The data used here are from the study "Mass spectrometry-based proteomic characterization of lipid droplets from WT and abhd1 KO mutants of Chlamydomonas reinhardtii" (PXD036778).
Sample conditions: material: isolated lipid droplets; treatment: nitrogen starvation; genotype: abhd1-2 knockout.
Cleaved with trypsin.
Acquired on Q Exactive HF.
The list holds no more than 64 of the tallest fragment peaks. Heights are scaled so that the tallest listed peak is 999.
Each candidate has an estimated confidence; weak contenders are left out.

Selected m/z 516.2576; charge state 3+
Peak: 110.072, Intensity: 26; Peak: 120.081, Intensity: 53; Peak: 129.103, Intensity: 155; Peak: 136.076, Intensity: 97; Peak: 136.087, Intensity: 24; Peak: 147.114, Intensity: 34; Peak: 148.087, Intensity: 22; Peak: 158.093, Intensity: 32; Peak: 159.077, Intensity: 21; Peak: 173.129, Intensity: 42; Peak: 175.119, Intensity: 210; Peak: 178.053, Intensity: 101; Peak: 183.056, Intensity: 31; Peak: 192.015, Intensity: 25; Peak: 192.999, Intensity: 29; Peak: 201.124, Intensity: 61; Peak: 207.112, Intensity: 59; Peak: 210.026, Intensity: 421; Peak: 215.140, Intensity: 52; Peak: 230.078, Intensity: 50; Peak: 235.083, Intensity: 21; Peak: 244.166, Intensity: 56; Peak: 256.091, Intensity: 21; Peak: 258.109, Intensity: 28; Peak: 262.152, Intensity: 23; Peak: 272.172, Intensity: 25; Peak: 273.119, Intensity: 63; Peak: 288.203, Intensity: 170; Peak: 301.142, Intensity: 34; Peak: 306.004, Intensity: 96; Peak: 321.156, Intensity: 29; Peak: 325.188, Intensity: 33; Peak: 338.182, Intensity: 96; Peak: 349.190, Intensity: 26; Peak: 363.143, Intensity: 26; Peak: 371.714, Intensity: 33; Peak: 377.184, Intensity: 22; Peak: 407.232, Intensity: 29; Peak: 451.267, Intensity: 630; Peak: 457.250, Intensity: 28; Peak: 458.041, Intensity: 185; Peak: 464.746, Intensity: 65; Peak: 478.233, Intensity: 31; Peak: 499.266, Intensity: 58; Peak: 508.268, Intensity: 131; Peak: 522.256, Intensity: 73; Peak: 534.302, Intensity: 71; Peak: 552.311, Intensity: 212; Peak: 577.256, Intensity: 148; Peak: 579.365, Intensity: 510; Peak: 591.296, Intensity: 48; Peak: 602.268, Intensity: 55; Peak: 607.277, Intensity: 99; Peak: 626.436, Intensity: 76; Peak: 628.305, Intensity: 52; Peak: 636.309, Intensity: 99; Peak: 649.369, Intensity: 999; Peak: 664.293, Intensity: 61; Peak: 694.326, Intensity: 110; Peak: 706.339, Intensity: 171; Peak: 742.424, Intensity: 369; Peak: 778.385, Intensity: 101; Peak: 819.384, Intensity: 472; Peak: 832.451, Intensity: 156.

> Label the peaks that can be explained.
y1 175.119, y2 338.182, y3 451.267, y4 579.365, y5 742.424, y5²⁺ 371.714, y6²⁺ 407.232, y7²⁺ 464.746, y8²⁺ 522.256, y10²⁺ 636.309, y1-NH3 158.093, y2-NH3 321.156, b5-H2O²⁺ 301.142, a3 377.184, imm. Y 136.076

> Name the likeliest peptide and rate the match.
M(+15.99)KEVDDAYKLYR
Match probability: 99%
Other candidates: nothing close